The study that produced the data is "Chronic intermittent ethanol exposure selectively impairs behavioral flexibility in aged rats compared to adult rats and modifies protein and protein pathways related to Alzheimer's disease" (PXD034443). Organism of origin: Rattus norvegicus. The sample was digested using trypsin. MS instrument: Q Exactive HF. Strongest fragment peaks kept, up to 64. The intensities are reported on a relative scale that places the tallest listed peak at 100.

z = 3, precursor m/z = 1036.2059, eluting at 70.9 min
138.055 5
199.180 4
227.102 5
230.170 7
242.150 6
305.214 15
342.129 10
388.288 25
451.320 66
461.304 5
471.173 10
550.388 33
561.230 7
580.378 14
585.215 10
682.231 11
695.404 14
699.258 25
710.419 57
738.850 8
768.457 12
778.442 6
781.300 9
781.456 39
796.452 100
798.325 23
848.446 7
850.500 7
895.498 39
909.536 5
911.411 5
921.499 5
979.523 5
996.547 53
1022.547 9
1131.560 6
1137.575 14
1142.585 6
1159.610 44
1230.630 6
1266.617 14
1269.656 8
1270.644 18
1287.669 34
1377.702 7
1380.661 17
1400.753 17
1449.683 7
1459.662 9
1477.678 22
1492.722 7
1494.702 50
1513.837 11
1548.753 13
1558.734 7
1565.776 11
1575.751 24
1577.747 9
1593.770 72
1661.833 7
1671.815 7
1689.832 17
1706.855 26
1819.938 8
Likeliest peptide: TDFK(tmtpro)PEDENNVLIQYTNAC(cam)VK(tmtpro)
Certainty: 0.99
Next best: n/a
Mods: a TMTpro tag on K4, carbamidomethylation on C19 and a TMTpro tag on K21; Molecular formula: C124[13C]14H218N30[15N]4O44S; Monoisotopic mass: 3105.5938 Da; Cleavages seen: 16 of 20; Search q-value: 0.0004; Protein: Exocyst complex component 5 (Exoc5, P97878); Organism: Rattus norvegicus; Precursor neutral mass: 3105.596 Da; Order taken from the database: T1-K4, P5-E6
Peaks accounted for:
796.452 b4
1593.770 b11
451.320 y1
710.419 y3
996.547 y6
1494.702 b10
1159.610 y7
895.498 y5
781.456 y4
1287.669 y8
550.388 y2
1706.855 b12
699.258 internal PEDENN
1575.751 b11-H2O
1477.678 b10-NH3
1270.644 y8-NH3
1400.753 y9
1689.832 b12-NH3
1380.661 b9
305.214 cleaved tag
1137.575 b7
695.404 internal DFK(tmtpro)
580.378 internal FK(tmtpro)
1266.617 b8
768.457 a4
1513.837 y10
1565.776 a11
471.173 internal PEDE
585.215 internal PEDEN
342.129 internal PED
1022.547 b6
1269.656 y8-H2O
1819.938 b13
738.850 b10-H2O²⁺
1142.585 y7-NH3
242.150 internal IQ
778.442 b4-H2O
979.523 y6-NH3
227.102 internal PE